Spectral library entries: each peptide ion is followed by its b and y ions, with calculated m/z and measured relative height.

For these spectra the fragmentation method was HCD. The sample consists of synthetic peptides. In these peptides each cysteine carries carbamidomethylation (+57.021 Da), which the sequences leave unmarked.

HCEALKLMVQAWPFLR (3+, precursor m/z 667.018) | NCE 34
175.119 38 y1
288.203 9 y2
298.097 35 b2
426.723 27 b7++
427.139 12 b3
492.244 15 b8++
498.177 27 b4
532.324 99 y4
611.261 67 b5
718.404 53 y5
734.365 12 b12++
739.356 22 b6
751.439 8 y12++
789.441 82 y6
852.440 10 b7
917.499 100 y7
931.494 17 y15++
983.480 15 b8
1016.568 57 y8
1082.549 9 b9
1147.608 38 y9
1260.692 24 y10

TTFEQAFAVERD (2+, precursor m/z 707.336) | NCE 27
203.103 37 b2
290.146 17 y2
350.171 9 b3
419.188 38 y3
468.233 7 y8++
479.214 20 b4
518.257 37 y4
532.754 2 y9++
589.294 72 y5
606.288 21 y10++
607.272 10 b5
640.817 4 b11++
656.812 3 y11++
678.309 14 b6
736.362 94 y6
807.400 100 y7
825.378 5 b7
896.415 5 b8
935.458 76 y8
995.483 3 b9
1064.501 54 y9
1211.569 48 y10
1312.617 1 y11

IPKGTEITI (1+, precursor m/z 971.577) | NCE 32
211.144 12 b2
339.239 18 b3
396.261 6 b4
497.308 14 b5
626.351 100 b6
739.435 65 b7
761.440 17 y7
840.483 32 b8
858.493 72 y8

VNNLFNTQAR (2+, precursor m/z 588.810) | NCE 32
175.119 7 y1
214.119 35 b2
246.156 6 y2
328.162 31 b3
374.215 5 y3
441.246 5 b4
475.262 13 y4
588.314 4 b5
589.305 48 y5
736.374 100 y6
849.458 26 y7
963.501 38 y8
1077.544 7 y9

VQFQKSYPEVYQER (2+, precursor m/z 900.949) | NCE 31
175.119 9 y1
228.134 59 b2
304.162 2 y2
375.203 19 b3
432.220 5 y3
503.261 11 b4
595.283 12 y4
631.356 5 b5
649.822 14 y10++
694.352 11 y5
713.852 6 y11++
718.388 11 b6
787.386 34 y12++
823.394 3 y6
851.415 11 y13++
881.452 11 b7
920.447 100 y7
1083.510 39 y8
1107.547 3 b9
1170.543 89 y9
1206.615 2 b10
1298.638 34 y10
1426.696 12 y11
1573.765 12 y12

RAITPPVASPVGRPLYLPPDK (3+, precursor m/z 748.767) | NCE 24
147.113 9 y1
270.169 2 b5++
318.695 4 b6++
359.193 5 y3
403.748 4 b8++
447.264 3 b9++
456.245 65 y4
569.329 4 y5
651.886 8 b13++
676.390 7 y12++
719.906 6 y13++
735.451 3 b7
755.425 3 y14++
756.954 4 b15++
804.959 2 y15++
806.488 4 b8
838.486 14 b16++
893.520 7 b9
895.028 100 b17++
902.012 3 y17++
942.529 2 y8
943.554 5 b18++
1044.596 2 y20++
1049.594 13 b20++
1351.773 3 y12
1438.805 1 y13

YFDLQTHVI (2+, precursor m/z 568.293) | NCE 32
132.102 6 y1
231.170 7 y2
311.139 33 b2
355.713 2 y6++
368.229 48 y3
426.166 55 b3
453.211 4 b7++
469.277 39 y4
597.336 21 y5
710.420 32 y6
768.356 2 b6
825.446 100 y7
905.415 5 b7
972.515 42 y8

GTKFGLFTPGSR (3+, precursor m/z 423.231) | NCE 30
159.076 2 b2
175.119 7 y1
208.616 34 y4++
259.140 5 y5++
262.151 2 y2
319.172 20 y3
416.225 100 y4
434.240 2 b4
491.261 2 b5
517.273 11 y5
604.345 13 b6
664.341 2 y6
751.414 8 b7

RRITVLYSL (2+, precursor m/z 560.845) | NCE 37
132.102 33 y1
219.134 75 y2
264.174 16 b4++
313.210 27 b2
313.708 34 b5++
370.250 100 b6++
382.197 7 y3
451.782 65 b7++
482.795 6 y8++
495.298 31 b8++
626.410 26 b5
739.494 45 b6
902.557 15 b7
964.583 4 y8

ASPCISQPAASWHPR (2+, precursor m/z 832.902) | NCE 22
272.172 15 y2
409.231 6 y3
416.160 1 b4
529.244 6 b5
616.276 1 b6
682.342 5 y5
744.334 9 b7
753.379 1 y6
753.867 100 y13++
797.383 2 y14++
912.424 1 b9
921.469 38 y8
983.461 1 b10
1049.528 6 y9
1136.560 19 y10
1249.644 3 y11
1256.573 3 b12
1393.632 8 b13
1409.674 2 y12

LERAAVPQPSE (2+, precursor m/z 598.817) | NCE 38
148.060 6 y1
235.092 39 y2
243.134 1 b2
320.692 1 b6++
332.145 100 y3
369.219 7 b7++
399.235 8 b3
470.272 4 b4
525.291 1 b10++
541.309 22 b5
557.257 3 y5
640.378 68 b6
737.430 4 b7
865.489 54 b8

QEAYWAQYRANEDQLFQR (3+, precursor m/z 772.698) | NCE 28
175.119 4 y1
258.108 16 b2
303.178 2 y2
329.146 11 b3
450.246 3 y3
492.209 3 b4
563.330 3 y4
638.823 8 y10++
691.389 12 y5
720.355 21 y11++
749.325 2 b6
784.384 33 y12++
806.416 5 y6
819.903 100 y13++
912.942 89 y14++
935.458 2 y7
994.474 34 y15++
1029.993 54 y16++
1049.501 2 y8
1094.514 7 y17++
1120.538 2 y9

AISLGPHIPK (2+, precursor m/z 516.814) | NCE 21
147.113 4 y1
185.128 46 b2
244.166 67 y2
272.160 19 b3
324.695 1 y6++
357.250 14 y3
381.237 7 y7++
385.245 4 b4
424.753 100 y8++
442.266 6 b5
481.295 13 y9++
494.309 2 y4
591.361 21 y5
648.383 48 y6
676.378 10 b7
761.467 19 y7
789.462 48 b8
848.499 93 y8
886.515 2 b9